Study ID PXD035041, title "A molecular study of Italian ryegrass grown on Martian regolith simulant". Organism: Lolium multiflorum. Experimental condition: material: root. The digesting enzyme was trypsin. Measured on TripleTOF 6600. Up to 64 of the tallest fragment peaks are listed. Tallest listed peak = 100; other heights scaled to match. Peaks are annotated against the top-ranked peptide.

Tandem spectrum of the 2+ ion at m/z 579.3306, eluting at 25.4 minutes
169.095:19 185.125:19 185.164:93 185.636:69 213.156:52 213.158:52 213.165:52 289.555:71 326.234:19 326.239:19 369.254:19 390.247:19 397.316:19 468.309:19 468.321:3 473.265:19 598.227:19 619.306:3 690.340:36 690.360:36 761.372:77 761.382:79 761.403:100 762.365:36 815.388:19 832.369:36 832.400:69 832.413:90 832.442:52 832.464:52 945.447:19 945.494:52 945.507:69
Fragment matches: 390.247 is y_4+; 619.306 is y_6+; 690.340 is y_7+; 761.382 is y_8+; 832.413 is y_9+; 945.494 is y_10+; 473.265 is y_10++; 213.158 is b_2+; 326.239 is b_3+; 468.321 is b_5+; 815.388 is y_9-NH3+; 185.164 is a_2+; 369.254 is int. LIAA
Leading candidate: VLIAAADNVGSK
Conf.: 99%
Next best: nothing close
Calculated mass: 1156.6452 Da; Precursor mass error: +1.3 ppm; Measured neutral mass: 1156.647 Da